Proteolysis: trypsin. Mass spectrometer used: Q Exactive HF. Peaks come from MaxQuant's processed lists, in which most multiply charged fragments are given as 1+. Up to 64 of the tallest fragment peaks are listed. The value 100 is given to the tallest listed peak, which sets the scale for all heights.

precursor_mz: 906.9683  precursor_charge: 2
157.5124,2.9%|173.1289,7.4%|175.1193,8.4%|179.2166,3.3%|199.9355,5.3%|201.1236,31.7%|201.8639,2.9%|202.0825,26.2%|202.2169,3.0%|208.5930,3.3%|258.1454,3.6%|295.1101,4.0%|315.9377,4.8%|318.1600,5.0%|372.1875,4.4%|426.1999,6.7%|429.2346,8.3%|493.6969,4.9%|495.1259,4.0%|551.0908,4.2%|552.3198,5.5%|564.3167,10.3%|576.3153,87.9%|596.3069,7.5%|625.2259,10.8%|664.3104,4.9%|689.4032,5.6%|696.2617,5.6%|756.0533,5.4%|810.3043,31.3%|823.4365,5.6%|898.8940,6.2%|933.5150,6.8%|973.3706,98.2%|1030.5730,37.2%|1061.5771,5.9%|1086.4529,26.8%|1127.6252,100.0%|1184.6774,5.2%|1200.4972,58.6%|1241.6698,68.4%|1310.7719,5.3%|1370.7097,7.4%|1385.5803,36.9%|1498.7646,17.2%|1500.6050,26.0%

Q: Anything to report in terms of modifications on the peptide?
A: The answer is no.

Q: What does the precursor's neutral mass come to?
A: 1811.922 Da [(m/z − 1.00728) × 2].

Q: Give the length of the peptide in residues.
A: The peptide is 18 residues long.

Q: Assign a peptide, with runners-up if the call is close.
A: SNIGAEGGPPPFLPFGQK
Match confidence: almost certain, 99%

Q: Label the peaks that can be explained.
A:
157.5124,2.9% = ?|173.1289,7.4% = ?|175.1193,8.4% = ?|179.2166,3.3% = ?|199.9355,5.3% = ?|201.1236,31.7% = ?|201.8639,2.9% = ?|202.0825,26.2% = b2|202.2169,3.0% = ?|208.5930,3.3% = ?|258.1454,3.6% = y2-17|295.1101,4.0% = ?|315.9377,4.8% = ?|318.1600,5.0% = ?|372.1875,4.4% = b4|426.1999,6.7% = b5-17|429.2346,8.3% = ?|493.6969,4.9% = ?|495.1259,4.0% = ?|551.0908,4.2% = ?|552.3198,5.5% = PPPFL internal|564.3167,10.3% = y10^2|576.3153,87.9% = y5|596.3069,7.5% = ?|625.2259,10.8% = ?|664.3104,4.9% = ?|689.4032,5.6% = y6|696.2617,5.6% = ?|756.0533,5.4% = ?|810.3043,31.3% = ?|823.4365,5.6% = ?|898.8940,6.2% = ?|933.5150,6.8% = y8|973.3706,98.2% = ?|1030.5730,37.2% = y9|1061.5771,5.9% = ?|1086.4529,26.8% = ?|1127.6252,100.0% = y10|1184.6774,5.2% = ?|1200.4972,58.6% = ?|1241.6698,68.4% = y12|1310.7719,5.3% = ?|1370.7097,7.4% = y13|1385.5803,36.9% = ?|1498.7646,17.2% = y15|1500.6050,26.0% = ?

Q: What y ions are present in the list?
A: y5, y6, y8, y9, y10, y12, y13 and y15.

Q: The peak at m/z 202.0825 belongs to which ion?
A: You are looking at b2 at m/z 202.0825, which corresponds to the first 2 residues (SN), charge 1+.

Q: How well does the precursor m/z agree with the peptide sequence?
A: Taking 906.9676 as the calculated m/z, the error equals +0.8 ppm.

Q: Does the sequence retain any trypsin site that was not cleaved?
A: None were missed.